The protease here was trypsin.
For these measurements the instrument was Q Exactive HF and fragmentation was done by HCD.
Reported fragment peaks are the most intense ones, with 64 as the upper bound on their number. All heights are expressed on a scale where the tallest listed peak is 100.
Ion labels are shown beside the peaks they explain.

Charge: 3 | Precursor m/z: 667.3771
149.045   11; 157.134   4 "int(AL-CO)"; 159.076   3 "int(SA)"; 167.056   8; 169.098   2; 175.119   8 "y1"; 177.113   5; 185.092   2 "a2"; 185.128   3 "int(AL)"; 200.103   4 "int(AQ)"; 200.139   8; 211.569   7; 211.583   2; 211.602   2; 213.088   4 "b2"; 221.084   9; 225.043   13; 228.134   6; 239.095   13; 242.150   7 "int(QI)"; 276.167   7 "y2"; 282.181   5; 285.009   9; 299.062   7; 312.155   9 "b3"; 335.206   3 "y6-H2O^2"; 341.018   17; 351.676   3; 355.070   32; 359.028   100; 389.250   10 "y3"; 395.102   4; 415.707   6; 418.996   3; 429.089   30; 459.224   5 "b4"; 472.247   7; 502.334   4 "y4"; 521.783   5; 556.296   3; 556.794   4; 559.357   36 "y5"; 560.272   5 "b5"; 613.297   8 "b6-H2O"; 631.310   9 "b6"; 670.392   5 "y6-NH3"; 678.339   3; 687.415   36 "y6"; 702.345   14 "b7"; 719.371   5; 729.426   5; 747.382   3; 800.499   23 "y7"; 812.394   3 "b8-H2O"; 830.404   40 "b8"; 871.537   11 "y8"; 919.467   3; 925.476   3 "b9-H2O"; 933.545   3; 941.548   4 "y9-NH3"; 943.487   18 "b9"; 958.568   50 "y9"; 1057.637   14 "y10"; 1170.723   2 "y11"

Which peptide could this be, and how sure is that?
DPVFTAAQIVSALQGIITR (firm, 98%)

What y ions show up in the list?
y1, y2, y3, y4, y5, y6, y7, y8, y9, y10 and y11.

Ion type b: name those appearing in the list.
b2, b3, b4, b5, b6, b7, b8 and b9.

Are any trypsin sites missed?
None present.